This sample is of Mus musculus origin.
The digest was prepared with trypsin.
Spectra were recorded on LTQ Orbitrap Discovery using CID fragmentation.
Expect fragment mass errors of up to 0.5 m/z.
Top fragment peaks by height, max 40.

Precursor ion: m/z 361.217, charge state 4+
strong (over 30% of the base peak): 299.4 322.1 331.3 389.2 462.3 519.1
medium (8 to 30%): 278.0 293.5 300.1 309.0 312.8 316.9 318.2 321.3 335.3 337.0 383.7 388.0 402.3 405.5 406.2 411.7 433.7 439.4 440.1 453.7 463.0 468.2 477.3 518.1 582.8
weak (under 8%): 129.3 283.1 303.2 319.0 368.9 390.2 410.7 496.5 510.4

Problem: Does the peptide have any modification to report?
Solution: No, there is none to report.

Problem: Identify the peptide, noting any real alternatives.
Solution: GGKRPKEGLLQMK [0.99]

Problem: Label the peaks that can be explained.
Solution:
y(2) 278.0
b(6)²⁺ 312.8
b(11)³⁺ or y(3)-NH3 389.2
b(8)²⁺ 405.5
y(3) 406.2
b(9)²⁺ or y(12)³⁺ 462.3
y(4) 519.1
b(11)²⁺ 582.8

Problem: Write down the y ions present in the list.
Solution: y2, y3 and y4.

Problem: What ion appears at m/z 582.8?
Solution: That's b(11)²⁺ at m/z 582.8, in other words the first 11 residues (GGKRPKEGLLQ), charge 2+.

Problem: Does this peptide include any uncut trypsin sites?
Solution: missed=2; after K3 and K6.

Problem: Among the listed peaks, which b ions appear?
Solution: b6, b8 and b11.